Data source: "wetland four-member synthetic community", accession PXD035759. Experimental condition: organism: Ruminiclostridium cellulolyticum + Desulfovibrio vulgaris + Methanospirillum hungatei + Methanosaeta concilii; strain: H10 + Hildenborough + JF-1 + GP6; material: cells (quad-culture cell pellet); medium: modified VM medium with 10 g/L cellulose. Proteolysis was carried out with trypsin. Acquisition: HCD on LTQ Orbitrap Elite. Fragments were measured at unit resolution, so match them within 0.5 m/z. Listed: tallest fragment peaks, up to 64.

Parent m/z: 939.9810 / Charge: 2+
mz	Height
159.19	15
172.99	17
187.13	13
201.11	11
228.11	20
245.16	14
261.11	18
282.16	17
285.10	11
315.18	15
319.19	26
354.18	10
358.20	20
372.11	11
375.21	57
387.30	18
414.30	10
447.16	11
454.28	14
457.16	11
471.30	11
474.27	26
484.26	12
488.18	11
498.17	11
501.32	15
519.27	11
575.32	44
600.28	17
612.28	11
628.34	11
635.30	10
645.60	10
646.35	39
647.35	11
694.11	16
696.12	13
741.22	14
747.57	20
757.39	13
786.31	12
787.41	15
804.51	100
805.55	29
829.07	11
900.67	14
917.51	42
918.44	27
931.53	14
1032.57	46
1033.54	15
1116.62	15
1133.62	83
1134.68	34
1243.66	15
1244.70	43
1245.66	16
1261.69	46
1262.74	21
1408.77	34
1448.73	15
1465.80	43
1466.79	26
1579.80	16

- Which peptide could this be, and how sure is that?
  VSINGFQTDIGTATVNNK
Match confidence: near certain
Other contenders: none found

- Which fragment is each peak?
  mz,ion
261.11,y2
375.21,y3
474.27,y4
575.32,y5
646.35,y6
747.57,y7
804.51,y8
917.51,y9
1032.57,y10
1133.62,y11
1261.69,y12
1408.77,y13
1465.80,y14
1579.80,y15
187.13,b2
414.30,b4
471.30,b5
358.20,y3-NH3
628.34,y6-H2O
787.41,y8-NH3
1116.62,y11-NH3
1243.66,y12-H2O
1448.73,y14-NH3
282.16,b3-H2O
454.28,b5-NH3
600.28,b6-H2O
159.19,a2
647.35,y6 isotope
805.55,y8 isotope
918.44,y9 isotope
1033.54,y10 isotope
1134.68,y11 isotope
1262.74,y12 isotope
1466.79,y14 isotope

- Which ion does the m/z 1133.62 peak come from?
  Assignment for m/z 1133.62: y11, i.e. the last 11 residues (TDIGTATVNNK), charge 1+.

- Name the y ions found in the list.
  y2, y3, y4, y5, y6, y7, y8, y9, y10, y11, y12, y13, y14 and y15.

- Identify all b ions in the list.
  b2, b4 and b5.

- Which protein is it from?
  Peptidase S1 and S6 chymotrypsin/Hap (Ccel_1719, B8I2S7, Ruminiclostridium cellulolyticum), residues 30 to 47.